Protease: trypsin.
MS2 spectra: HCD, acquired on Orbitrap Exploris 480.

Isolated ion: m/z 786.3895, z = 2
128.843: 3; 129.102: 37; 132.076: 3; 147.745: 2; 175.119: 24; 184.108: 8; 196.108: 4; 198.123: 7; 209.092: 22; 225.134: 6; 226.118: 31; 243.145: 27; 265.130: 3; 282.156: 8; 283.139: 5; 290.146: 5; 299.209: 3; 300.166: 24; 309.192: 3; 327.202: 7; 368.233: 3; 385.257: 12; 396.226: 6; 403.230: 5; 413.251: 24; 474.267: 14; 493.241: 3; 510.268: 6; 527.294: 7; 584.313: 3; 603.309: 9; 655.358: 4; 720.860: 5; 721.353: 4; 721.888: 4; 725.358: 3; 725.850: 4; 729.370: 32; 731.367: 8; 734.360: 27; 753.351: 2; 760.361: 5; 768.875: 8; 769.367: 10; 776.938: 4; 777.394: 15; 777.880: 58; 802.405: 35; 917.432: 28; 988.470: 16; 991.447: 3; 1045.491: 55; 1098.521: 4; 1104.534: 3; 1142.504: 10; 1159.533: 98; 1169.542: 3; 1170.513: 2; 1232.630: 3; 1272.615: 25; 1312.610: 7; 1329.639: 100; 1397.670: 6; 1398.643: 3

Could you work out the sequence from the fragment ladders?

Since the precursor at m/z 786.3895 has charge 2+, its neutral mass is 1570.764 Da.

The y ions, taken from the C-terminus, build up from water plus a proton (19.018):
y1 175.119: +156.101 = R
y2 290.146: +115.027 = D
y3 403.230: +113.084 = L/I
y4 474.267: +71.037 = A
y5 603.309: +129.042 = E
y6 731.367: +128.058 = Q
y7 802.405: +71.038 = A
y8 917.432: +115.027 = D
y9 988.470: +71.038 = A
y10 1045.491: +57.021 = G
y11 1159.533: +114.042 = N
y12 1272.615: +113.082 = L/I
y13 1329.639: +57.024 = G
Remainder from the last y ion to MH+: 242.13 = possibly E + L/I, or K + N (order not shown)

The b-ion series, read from the N-terminus, with a start of 1.007 (one proton):
b2 243.145: +242.138 = possibly E + L/I, or K + N (order not shown)
b3 300.166: +57.021 = G
b4 413.251: +113.085 = L/I
b5 527.294: +114.043 = N
b6 584.313: +57.019 = G
b7 655.358: +71.045 = A
b ion 1098.521: +443.163 = residues not identified by this step
b ion 1397.670: +299.149 = possibly L/I + W (order not shown)
From: last b ion; to: whole peptide (MH+ - H2O); difference: 156.09 = R

Partial sequence: (242.138 Da)GLNGADAQEALDR. Any L could be I.

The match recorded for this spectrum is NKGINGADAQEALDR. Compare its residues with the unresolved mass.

242.138: NK, 242.138 by calculation
Total: 1570.770 Da calculated, 1570.764 Da from the precursor.

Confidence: almost certain
Annotation:
m/z 175.12: y1
m/z 225.13: b2-H2O
m/z 226.12: b2-NH3
m/z 243.15: b2
m/z 282.16: b3-H2O
m/z 283.14: b3-NH3
m/z 290.15: y2
m/z 299.21: int(KGI)
m/z 300.17: b3
m/z 385.26: a4
m/z 396.23: b4-NH3
m/z 403.23: y3
m/z 413.25: b4
m/z 474.27: y4
m/z 510.27: b5-NH3
m/z 527.29: b5
m/z 584.31: b6
m/z 603.31: y5
m/z 655.36: b7
m/z 720.86: y14-NH3++
m/z 729.37: y14++
m/z 731.37: y6
m/z 753.35: b8-NH3
m/z 777.39: precursor-H2O++
m/z 777.88: precursor-NH3++
m/z 802.41: y7
m/z 917.43: y8
m/z 988.47: y9
m/z 1045.49: y10
m/z 1098.52: b11
m/z 1142.50: y11-NH3
m/z 1159.53: y11
m/z 1272.62: y12
m/z 1312.61: y13-NH3
m/z 1329.64: y13
m/z 1397.67: b14